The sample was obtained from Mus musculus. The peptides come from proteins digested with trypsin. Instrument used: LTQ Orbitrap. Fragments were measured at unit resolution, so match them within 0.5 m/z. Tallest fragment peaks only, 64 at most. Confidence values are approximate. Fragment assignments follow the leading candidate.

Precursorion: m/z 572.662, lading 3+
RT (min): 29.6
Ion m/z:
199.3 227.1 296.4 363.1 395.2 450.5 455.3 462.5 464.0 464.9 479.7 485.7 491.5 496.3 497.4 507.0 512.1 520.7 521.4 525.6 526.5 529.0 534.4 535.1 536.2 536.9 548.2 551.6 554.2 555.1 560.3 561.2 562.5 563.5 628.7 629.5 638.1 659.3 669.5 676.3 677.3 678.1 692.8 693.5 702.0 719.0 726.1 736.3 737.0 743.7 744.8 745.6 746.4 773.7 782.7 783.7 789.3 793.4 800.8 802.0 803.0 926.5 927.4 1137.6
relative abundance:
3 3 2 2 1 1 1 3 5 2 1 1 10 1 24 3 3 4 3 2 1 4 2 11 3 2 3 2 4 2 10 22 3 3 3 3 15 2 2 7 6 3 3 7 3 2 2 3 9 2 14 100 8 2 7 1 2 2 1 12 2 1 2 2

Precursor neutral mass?
The value is 1714.964 Da, the product of (m/z − 1.00728) and 3.

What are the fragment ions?
363.1 y3 | 548.2 y5 | 789.3 y7 | 926.5 y8 | 1137.6 y10 | 638.1 y11 2+ | 702.0 y12 2+ | 745.6 y13 2+ | 497.4 y13 3+ | 802.0 y14 2+ | 535.1 y14 3+ | 227.1 b2 | 927.4 b8 | 726.1 b13 2+ | 560.3 y10-H2O 2+ | 561.2 b5-H2O | 491.5 y13-H2O 3+ or y4

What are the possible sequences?
ILSQHPNHLQGQPIK(+6)
Certainty: very high, 99%